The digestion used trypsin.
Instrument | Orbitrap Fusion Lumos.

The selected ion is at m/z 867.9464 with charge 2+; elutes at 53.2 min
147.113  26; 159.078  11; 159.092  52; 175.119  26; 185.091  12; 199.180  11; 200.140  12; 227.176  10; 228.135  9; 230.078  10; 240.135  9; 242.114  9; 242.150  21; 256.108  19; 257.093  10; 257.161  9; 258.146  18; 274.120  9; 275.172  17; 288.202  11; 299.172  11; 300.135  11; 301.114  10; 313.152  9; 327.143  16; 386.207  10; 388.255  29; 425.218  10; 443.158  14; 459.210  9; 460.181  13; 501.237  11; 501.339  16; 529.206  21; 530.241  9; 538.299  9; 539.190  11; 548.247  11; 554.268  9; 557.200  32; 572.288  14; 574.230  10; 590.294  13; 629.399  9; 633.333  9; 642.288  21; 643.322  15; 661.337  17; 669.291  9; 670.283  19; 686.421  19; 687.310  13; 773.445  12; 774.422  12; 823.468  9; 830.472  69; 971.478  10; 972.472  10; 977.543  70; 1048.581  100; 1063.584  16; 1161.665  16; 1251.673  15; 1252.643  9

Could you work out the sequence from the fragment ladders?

The precursor has m/z 867.9464 and charge 2+, which gives a neutral mass of 1733.878 Da.

y series, C-terminal end first, starting from the mass of water plus a proton (19.018):
y1 147.113: +128.095 = K
y2 275.172: +128.059 = Q
y3 388.255: +113.083 = L/I
y4 501.339: +113.084 = L/I
y? 629.399: +128.060 = a gap (could be Q, or A + G, in either order)
y? 686.421: +57.022 = G
y? 773.445: +87.024 = S
y? 830.472: +57.027 = G
y? 977.543: +147.071 = F
y? 1048.581: +71.038 = A
y? 1161.665: +113.084 = L/I
From the final y ion to the full peptide (MH+): 573.22 = a gap, left open

Here is the b series, read from the N-terminus and starting from a proton (1.007):
b2 274.120: +273.113 = a gap (could be S + W, in either order)
b? 460.181: +186.061 = a gap (could be W, or A + D, or E + G, in either order)
b? 574.230: +114.049 = N
b? 687.310: +113.080 = L/I

Together the steps give <gap 273.113><gap 186.061>NLAFGSG<gap 128.060>LLQK, with each open stretch written as its mass. L is written for L/I.

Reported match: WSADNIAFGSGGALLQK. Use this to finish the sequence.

273.113: WS, 273.111 by calculation
186.061: AD, 186.064 by calculation
128.060: GA, 128.059 by calculation
The whole peptide comes to 1733.874 Da, against 1733.878 measured.

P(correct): 99%
Peak assignments: 1048.581 = y11+, 977.543 = y10+, 830.472 = y9+, 159.092 = Imm-W, 557.200 = b5-NH3+, 388.255 = y3+, 147.113 = y1+, 242.150 = int. LQ, 686.421 = y7+, 670.283 = b6-NH3+, 256.108 = b2-H2O+, 258.146 = y2-NH3+, 275.172 = y2+, 327.143 = b3-H2O+, 501.339 = y4+, 1161.665 = y12+, 687.310 = b6+, 460.181 = b4+, 773.445 = y8+, 200.140 = int. NI-CO, 299.172 = int. NIA, 199.180 = int. LL-CO, 159.078 = int. SA, 230.078 = int. DN, 301.114 = int. ADN, 574.230 = b5+, 227.176 = int. LL, 228.135 = int. NI, 257.161 = y2-H2O+, 274.120 = b2+, 629.399 = y6+